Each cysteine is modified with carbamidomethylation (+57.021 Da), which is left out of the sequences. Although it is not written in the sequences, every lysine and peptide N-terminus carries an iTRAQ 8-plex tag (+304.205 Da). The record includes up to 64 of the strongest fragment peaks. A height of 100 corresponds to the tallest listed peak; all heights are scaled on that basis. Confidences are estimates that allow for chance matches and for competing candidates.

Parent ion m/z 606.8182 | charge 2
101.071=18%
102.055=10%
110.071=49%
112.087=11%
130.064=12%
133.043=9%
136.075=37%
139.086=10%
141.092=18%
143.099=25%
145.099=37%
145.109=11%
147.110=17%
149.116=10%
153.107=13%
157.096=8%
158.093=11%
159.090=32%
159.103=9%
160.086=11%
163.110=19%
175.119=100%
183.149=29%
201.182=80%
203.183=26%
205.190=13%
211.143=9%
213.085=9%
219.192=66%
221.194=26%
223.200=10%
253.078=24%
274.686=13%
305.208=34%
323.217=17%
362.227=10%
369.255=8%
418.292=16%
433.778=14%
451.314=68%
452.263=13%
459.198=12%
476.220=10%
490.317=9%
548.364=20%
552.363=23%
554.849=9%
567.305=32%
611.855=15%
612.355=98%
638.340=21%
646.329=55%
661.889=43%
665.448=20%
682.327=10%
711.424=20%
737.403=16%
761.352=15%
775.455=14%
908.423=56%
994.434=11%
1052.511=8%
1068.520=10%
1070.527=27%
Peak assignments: y1 at 175.119, y3 at 476.220, y5 at 646.329, y6 at 761.352, b2 at 567.305, b3 at 638.340, b4 at 737.403, y1-NH3 at 158.093, y3-NH3 at 459.198, immonium R-NH3 at 112.087, immonium W at 159.090, whole tag at 305.208
Match: FDAVWDR
ID confidence: very strong
Chemical formula: C49[13C]7H81N14[15N]O15; Calculated mass: 1211.6242 Da; Mass error: -1.9 ppm; Bond coverage: 5 of 6; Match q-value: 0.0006; Protein match: thiopurine S-methyltransferase (C7M84_003980, A0A3R7QTB1); Location: 123-129; Taxon: Penaeus vannamei; Order not fixed by the main ion series: W5-D6

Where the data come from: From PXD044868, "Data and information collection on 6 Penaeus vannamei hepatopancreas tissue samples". In terms of species, the sample is from Penaeus vannamei. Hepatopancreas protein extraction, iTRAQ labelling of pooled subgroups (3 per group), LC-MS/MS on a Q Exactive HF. Sample conditions: material: hepatopancreas; treatment: white spot syndrome virus infection; time: 12 h post infection. The peptides come from proteins digested with trypsin. Run on Q Exactive HF.